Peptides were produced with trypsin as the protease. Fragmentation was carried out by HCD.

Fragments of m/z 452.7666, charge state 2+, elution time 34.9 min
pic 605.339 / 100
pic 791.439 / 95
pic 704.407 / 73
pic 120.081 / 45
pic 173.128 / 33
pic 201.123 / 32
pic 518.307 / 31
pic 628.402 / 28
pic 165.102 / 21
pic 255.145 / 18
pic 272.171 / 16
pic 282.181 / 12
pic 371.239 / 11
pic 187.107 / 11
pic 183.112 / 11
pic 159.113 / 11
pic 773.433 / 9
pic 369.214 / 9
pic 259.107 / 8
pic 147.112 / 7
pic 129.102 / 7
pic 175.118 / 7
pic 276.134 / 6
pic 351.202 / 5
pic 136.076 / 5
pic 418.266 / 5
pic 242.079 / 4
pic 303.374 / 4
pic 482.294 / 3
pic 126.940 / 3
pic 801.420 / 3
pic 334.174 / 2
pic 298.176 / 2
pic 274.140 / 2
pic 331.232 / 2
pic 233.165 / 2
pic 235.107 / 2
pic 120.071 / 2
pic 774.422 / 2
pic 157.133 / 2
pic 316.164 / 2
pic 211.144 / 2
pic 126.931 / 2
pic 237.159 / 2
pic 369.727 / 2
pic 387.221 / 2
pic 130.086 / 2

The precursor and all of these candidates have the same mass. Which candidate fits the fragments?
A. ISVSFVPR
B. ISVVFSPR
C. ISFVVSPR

A. Per candidate, the matched b and y ions number 9 for A, 6 for B and 5 for C.

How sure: 0.99
Fragment matches: 120.081 imm. F, 159.113 internal SV-CO, 173.128 a2, 175.118 y1, 183.112 b2-H2O, 187.107 internal SV, 201.123 b2, 235.107 internal SF, 255.145 y2-NH3, 272.171 y2, 274.140 internal SVS, 282.181 b3-H2O, 316.164 internal VSF-H2O, 334.174 internal VSF, 369.214 b4-H2O, 371.239 y3, 387.221 b4, 518.307 y4, 605.339 y5, 704.407 y6, 773.433 y7-H2O, 791.439 y7